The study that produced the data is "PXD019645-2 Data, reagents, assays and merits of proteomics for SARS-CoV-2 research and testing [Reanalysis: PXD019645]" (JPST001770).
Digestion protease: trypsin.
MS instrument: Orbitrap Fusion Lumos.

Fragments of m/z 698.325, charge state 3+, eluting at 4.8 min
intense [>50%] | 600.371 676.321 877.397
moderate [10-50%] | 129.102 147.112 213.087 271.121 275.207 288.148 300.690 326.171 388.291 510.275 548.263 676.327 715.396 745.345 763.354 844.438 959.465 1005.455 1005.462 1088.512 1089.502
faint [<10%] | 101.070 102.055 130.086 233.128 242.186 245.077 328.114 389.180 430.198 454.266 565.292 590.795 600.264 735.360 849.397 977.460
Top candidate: MRPYQSNQEDEDPDIKK (prob. 0.99)
Modified residues: none; Elemental formula: C87H137N25O33S; Precursor neutral mass: 2091.953 Da
Peak identities: {"101.07": "Imm-Q", "102.06": "Imm-E", "129.10": "y1-H2O", "130.09": "y1-NH3", "147.11": "y1", "213.09": "int DP", "242.19": "int IK", "245.08": "int ED", "271.12": "b2-NH3", "275.21": "y2", "288.15": "b2", "300.69": "y5++", "326.17": "int PDI", "328.11": "int DPD", "388.29": "y3", "389.18": "int PYQ", "430.20": "b7-H2O++", "454.27": "int PDIK", "548.26": "b4", "600.37": "y5", "676.32": "b5", "715.40": "y6", "735.36": "a6", "745.35": "b6-H2O", "763.35": "b6", "844.44": "y7", "849.40": "a7", "877.40": "b7", "959.47": "y8", "977.46": "a8", "1005.46": "b8", "1088.51": "y9"}